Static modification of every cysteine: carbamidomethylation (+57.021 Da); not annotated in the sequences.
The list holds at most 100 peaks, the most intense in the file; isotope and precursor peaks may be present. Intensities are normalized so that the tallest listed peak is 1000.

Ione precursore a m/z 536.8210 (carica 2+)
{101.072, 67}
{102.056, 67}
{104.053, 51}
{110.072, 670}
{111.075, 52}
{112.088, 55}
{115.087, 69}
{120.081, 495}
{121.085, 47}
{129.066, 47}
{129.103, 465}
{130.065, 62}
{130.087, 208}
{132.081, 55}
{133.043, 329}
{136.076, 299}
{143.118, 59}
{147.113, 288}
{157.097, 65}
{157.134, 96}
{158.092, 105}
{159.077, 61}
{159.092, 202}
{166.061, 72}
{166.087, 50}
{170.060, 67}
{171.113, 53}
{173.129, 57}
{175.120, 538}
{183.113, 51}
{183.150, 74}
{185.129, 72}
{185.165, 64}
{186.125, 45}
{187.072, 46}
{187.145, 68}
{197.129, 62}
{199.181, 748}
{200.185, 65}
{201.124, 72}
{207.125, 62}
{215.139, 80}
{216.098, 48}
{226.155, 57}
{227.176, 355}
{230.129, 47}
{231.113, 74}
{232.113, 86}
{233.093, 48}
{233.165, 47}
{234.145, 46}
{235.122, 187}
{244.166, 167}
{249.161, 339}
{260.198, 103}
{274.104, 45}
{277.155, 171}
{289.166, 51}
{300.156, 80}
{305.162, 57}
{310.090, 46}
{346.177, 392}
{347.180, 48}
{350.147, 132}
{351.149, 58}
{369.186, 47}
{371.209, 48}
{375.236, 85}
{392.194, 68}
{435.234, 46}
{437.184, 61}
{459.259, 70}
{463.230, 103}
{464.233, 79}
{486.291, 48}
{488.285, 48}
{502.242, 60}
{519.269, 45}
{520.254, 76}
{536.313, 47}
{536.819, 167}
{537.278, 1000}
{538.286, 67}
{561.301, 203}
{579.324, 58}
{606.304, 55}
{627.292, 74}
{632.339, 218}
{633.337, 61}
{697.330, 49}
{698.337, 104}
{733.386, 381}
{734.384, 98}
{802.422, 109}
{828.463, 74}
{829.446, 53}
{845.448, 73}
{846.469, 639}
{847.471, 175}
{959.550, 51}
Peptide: IILTAGESLR 99%
Mods: none
Molecular formula: C47H85N13O15
Precursor error: -1.3 ppm
Matched intensity: 31%
Protein match: Probable methionine--tRNA ligase, mitochondrial (93G11.130, Q9C2H9)
Residues whose order the peaks leave open: G6-E7, S8-L9
Ions assigned: 175.120 [y1]; 375.236 [y3]; 561.301 [y5]; 632.339 [y6]; 733.386 [y7]; 846.469 [y8]; 959.550 [y9]; 227.176 [b2]; 158.092 [y1-NH3]; 828.463 [y8-H2O]; 829.446 [y8-NH3]; 199.181 [a2]; 536.819 [precursor(2+)]; 274.104 [internal GES]; 102.056 [imm. E]; 112.088 [imm. R-NH3]; 200.185 [a2 13C]; 633.337 [y6 13C]; 734.384 [y7 13C]; 847.471 [y8 13C]

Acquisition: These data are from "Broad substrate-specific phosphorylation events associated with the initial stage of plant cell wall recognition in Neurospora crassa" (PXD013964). Origin (species): Neurospora crassa. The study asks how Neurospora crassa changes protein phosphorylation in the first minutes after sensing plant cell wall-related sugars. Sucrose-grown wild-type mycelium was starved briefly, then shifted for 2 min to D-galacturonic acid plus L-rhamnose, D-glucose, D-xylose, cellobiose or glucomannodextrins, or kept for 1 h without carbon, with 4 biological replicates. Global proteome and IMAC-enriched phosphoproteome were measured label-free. Sample details: strain: FGSC 2489; genotype: wild type; medium: Vogel's salts, pre-grown on 2% sucrose; treatment: cellobiose; dose: 0.5%; time: 2 minute. Digestion of the proteins employed trypsin. Run on Q Exactive.